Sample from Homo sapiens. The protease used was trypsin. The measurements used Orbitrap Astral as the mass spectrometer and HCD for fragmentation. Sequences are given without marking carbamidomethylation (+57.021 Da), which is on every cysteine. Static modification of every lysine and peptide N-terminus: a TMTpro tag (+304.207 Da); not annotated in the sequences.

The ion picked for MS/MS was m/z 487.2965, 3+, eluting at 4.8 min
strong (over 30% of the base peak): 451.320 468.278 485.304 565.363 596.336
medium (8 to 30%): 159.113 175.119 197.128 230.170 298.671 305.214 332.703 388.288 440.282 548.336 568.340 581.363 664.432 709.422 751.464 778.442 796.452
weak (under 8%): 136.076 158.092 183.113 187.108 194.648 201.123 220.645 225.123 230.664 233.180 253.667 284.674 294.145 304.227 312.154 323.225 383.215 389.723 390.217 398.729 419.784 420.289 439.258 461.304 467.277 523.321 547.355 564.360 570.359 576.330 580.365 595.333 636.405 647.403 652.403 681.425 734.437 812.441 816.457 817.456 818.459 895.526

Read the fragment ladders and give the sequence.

Precursor neutral mass is 1458.868 Da (m/z 487.2965, charge state 3+).

y series | from C-terminus | start H2O + H+ (19.018):
y1 451.320: +432.302 = K(+304.21)
y2 565.363: +114.043 = N
y3 664.432: +99.069 = V
y4 751.464: +87.032 = S
MH+ exceeds the last y ion by 708.41, corresponding to unidentified residues

b-ion series, N-terminus onward, starting at 1.007 (a proton):
b1 468.278: +467.271 = Y with the terminal +304.21
b2 596.336: +128.058 = Q
b3 709.422: +113.086 = L/I
b4 796.452: +87.030 = S
b5 895.526: +99.074 = V
Step from the final b ion to the whole peptide (MH+ - H2O): 546.34 = maybe K(+304.21) + N; order not shown

Result: YQISVNK, 1458.869 Da (calculated). The masses do not tell L from I, so that choice is not read from the ladders.

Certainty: 99%
Assigned peaks: 596.34 is b2 | 565.36 is y2 | 468.28 is b1 | 451.32 is y1 | 778.44 is b4-18 | 305.21 is tag ion | 159.11 is internal SV-28 | 796.45 is b4 | 709.42 is b3 | 440.28 is a1 | 751.46 is y4 | 664.43 is y3 | 548.34 is y2-17 | 568.34 is a2 | 136.08 is immonium Y | 681.43 is a3 | 187.11 is internal SV | 547.36 is y2-18 | 183.11 is internal IS-18 | 647.40 is y3-17 | 734.44 is y4-17 | 895.53 is b5 | 201.12 is internal IS